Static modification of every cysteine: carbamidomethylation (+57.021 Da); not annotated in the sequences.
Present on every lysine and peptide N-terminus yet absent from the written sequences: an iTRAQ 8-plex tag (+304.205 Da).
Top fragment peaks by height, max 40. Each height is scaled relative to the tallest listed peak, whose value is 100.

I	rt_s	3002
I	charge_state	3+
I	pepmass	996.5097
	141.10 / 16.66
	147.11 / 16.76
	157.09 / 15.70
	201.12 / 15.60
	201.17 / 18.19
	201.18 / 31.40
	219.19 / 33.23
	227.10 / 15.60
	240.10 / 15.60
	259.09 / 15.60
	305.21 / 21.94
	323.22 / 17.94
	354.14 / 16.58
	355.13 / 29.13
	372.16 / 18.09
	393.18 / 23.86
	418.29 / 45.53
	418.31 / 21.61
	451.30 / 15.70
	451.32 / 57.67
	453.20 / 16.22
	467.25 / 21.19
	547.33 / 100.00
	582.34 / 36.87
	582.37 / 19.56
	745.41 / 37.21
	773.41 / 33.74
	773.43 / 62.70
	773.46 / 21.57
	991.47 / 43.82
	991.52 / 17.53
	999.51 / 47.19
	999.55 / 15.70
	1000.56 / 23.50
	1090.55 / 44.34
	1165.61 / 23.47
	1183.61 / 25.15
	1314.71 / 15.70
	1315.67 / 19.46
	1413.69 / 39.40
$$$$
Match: IEPEPEPSMVQQDIVDMYMK
Probability correct: 0.90
PTMs: only the fixed ones
Elemental formula: C117[13C]14H211N29[15N]2O41S3
Theoretical neutral mass: 2986.4951 Da
Bond coverage: 10 of 19
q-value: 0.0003
Measured neutral mass: 2986.507 Da
Stretches of unproven order: P3-E4, P5-E6, P7-S8, M9-V10, Q11-I14, D16-M17, Y18-M19
Annotation:
y1	451.32
y3	745.41
y5	991.47
y6	1090.55
b1	418.29
b2	547.33
b4	773.43
b6	999.55
b8	1183.61
b10	1413.69
b8-H2O	1165.61
tag ion	305.21

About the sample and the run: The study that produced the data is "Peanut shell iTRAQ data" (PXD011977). Species of origin: Arachis hypogaea. Proteolysis: trypsin. Data acquired on TripleTOF 5600.